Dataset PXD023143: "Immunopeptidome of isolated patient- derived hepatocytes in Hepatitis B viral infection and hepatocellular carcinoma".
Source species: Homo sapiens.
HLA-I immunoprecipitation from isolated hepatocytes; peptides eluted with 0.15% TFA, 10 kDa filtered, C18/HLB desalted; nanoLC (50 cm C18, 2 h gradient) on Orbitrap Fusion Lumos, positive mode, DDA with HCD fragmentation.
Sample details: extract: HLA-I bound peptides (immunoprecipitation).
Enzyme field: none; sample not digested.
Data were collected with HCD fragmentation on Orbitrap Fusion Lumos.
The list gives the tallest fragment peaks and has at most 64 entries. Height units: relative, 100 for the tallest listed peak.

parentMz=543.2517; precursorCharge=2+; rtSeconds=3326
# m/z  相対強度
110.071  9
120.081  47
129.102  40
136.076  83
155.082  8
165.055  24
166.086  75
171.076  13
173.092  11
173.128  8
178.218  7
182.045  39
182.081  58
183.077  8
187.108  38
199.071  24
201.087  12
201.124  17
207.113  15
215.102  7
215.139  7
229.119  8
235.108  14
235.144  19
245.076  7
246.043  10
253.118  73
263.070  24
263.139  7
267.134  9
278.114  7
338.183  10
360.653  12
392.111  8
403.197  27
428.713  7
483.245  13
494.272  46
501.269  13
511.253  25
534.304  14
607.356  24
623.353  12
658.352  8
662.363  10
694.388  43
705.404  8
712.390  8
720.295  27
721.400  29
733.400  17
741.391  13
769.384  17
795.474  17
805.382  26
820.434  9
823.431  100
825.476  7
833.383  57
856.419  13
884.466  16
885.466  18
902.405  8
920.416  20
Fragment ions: 166.086: y1, 253.118: y2, 623.353: y5, 694.388: y6, 823.431: y7, 263.070: b2, 392.111: b3, 720.295: b6, 360.653: b6(2+), 833.383: b7, 920.416: b8, 235.108: y2-H2O, 199.071: b2-CH4SO, 769.384: b7-CH4SO, 856.419: b8-CH4SO, 902.405: b8-H2O, 511.253: precursor-CH4SO(2+), 120.081: immonium F
Peptide: DM(+15.99)EARTISF
Posterior probability: 0.99
Modifications: oxidation on M2
Formula: C45H72N12O17S
Calculated mass: 1084.4859 Da
Mass error: +2.7 ppm
Bonds covered: 6 of 8
Protein's organism: Homo sapiens
Stretches of unproven order: D1-M2, R5-T6
Looks chimeric with: EAYNLGVRY, charge 2, m/z 542.78; its peaks: 182.081: y1, 201.087: b2, 338.183: y2, 494.272: y4, 607.356: y5, 721.400: y6, 884.466: y7